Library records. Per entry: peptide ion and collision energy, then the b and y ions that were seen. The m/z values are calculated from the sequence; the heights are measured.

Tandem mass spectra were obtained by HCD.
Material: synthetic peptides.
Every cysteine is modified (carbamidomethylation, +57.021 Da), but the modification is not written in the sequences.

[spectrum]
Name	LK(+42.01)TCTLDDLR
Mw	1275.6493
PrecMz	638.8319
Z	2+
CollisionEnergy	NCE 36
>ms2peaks
175.119 = 16.0 [y1]
284.197 = 30.0 [b2]
288.203 = 38.0 [y2]
385.245 = 9.0 [b3]
403.230 = 22.0 [y3]
518.257 = 9.0 [y4]
631.341 = 13.0 [y5]
732.389 = 21.0 [y6]
874.434 = 3.0 [b7]
892.419 = 33.0 [y7]
993.467 = 100.0 [y8]
1163.573 = 6.0 [y9]

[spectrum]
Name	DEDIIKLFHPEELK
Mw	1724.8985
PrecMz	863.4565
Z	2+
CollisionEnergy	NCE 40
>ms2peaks
147.113 = 11.0 [y1]
245.077 = 43.0 [b2]
260.197 = 10.0 [y2]
360.104 = 100.0 [b3]
389.239 = 6.0 [y3]
473.188 = 13.0 [b4]
518.282 = 4.0 [y4]
586.272 = 2.0 [b5]
615.335 = 32.0 [y5]
752.394 = 5.0 [y6]
827.451 = 4.0 [b7]
899.462 = 3.0 [y7]
974.519 = 2.0 [b8]
1012.546 = 4.0 [y8]
1111.578 = 2.0 [b9]
1140.641 = 4.0 [y9]
1253.725 = 2.0 [y10]

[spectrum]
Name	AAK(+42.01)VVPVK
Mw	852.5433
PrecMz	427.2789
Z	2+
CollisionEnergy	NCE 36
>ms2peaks
143.081 = 13.0 [b2]
147.113 = 35.0 [y1]
246.181 = 10.0 [y2]
256.166 = 1.0 [b5++]
313.187 = 37.0 [b3]
343.234 = 100.0 [y3]
356.242 = 4.0 [y6++]
412.255 = 9.0 [b4]
442.302 = 23.0 [y4]
511.324 = 4.0 [b5]
541.371 = 13.0 [y5]
711.476 = 8.0 [y6]

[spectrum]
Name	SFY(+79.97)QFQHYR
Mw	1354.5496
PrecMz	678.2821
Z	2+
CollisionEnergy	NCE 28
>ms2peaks
175.119 = 30.0 [y1]
235.108 = 35.0 [b2]
338.182 = 61.0 [y2]
475.241 = 67.0 [y3]
478.137 = 39.0 [b3]
561.232 = 100.0 [y7++]
603.300 = 64.0 [y4]
606.196 = 27.0 [b4]
634.766 = 59.0 [y8++]
750.368 = 74.0 [y5]
753.264 = 10.0 [b5]
878.427 = 71.0 [y6]
1018.382 = 21.0 [b7]
1121.456 = 100.0 [y7]
1181.445 = 7.0 [b8]